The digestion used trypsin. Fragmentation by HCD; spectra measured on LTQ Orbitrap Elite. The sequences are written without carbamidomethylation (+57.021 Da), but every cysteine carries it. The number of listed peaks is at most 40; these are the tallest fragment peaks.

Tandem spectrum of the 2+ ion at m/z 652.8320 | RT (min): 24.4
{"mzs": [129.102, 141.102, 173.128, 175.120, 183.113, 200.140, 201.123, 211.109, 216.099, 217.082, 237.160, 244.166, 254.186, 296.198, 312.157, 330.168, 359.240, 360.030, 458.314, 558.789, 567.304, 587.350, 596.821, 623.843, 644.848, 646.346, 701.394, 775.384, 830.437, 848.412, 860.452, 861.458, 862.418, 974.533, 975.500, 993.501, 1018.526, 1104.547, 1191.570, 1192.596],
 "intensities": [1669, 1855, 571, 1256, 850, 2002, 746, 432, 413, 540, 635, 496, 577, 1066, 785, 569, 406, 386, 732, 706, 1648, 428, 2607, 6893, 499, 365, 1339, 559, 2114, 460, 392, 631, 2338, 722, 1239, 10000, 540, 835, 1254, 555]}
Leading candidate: ISELSEEQIEK (99%)
PTMs: none; Share of listed intensity explained: 23%; Precursor neutral mass: 1303.649 Da; Stretches of unproven order: E7-K11
Peak annotations:
646.346,y5
775.384,y6
862.418,y7
975.500,y8
1104.547,y9
1191.570,y10
201.123,b2
330.168,b3
129.102,y1-H2O
183.113,b2-H2O
312.157,b3-H2O
173.128,a2